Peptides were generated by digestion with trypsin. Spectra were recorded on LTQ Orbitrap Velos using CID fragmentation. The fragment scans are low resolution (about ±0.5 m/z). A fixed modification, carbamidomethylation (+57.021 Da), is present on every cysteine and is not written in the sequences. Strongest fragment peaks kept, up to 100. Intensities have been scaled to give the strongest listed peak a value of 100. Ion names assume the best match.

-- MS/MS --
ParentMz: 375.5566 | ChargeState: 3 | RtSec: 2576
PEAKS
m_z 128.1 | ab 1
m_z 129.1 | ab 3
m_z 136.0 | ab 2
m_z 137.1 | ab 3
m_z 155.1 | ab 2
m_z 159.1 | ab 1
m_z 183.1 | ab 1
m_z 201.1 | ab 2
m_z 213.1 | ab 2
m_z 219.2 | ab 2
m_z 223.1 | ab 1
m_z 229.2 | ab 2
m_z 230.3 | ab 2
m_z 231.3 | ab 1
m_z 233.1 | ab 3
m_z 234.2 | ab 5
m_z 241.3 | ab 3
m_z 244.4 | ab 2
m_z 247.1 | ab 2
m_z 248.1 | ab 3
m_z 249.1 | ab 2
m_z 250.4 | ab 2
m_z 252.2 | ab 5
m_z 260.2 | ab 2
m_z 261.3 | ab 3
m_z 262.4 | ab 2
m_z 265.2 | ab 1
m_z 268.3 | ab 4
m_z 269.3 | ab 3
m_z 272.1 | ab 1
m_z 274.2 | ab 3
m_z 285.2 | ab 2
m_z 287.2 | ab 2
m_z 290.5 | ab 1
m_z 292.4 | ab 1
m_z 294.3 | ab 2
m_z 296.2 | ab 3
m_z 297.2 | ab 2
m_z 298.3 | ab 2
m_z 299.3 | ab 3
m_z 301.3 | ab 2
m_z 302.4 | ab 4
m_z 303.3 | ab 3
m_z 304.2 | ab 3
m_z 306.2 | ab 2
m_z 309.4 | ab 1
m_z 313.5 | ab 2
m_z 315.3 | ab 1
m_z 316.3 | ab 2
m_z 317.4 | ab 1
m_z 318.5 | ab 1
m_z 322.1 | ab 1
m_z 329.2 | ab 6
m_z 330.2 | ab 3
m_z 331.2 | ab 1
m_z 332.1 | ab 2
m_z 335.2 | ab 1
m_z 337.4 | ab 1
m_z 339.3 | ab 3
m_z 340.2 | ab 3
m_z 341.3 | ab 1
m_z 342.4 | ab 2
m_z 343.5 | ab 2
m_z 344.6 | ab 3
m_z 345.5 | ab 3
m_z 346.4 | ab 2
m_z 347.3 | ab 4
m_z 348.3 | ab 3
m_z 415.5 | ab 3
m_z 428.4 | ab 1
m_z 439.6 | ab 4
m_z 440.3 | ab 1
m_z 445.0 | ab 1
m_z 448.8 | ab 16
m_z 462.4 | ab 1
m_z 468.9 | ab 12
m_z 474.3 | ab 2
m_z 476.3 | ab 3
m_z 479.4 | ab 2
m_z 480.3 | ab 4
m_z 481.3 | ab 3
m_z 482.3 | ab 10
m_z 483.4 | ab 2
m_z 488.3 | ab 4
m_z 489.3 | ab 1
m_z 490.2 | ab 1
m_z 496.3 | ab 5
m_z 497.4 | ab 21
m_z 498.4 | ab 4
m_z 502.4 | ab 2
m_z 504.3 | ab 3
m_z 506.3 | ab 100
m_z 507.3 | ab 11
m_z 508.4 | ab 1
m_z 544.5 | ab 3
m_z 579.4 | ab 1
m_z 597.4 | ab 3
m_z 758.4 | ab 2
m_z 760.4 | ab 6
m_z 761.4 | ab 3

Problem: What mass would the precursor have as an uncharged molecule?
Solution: Result 1123.648 Da; calc: (m/z − 1.00728) × 3.

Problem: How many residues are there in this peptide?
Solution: It contains 9 residues.

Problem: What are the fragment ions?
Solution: 155.1 [y1 +K[Label:13C(6)15N(2)]], 268.3 [y2 +L], 496.3 [y4 +EV], 597.4 [y5 +T], 760.4 [y6 +Y], 448.8 [y7^2 +K[Label:13C(6)15N(2)]], 506.3 [y8^2 +D], 229.2 [b2 +ID], 497.4 [y8-18^2], 761.4 [y6 13C]

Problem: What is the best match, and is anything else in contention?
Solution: IDK[Label:13C(6)15N(2)]YTEVLK[Label:13C(6)15N(2)] (0.99)

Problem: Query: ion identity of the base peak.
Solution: Ion y8^2 is the peak at m/z 506.3: the last 8 residues (DKYTEVLK), charge 2+.

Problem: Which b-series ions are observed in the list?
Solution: b2.

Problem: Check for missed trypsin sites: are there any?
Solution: Zero.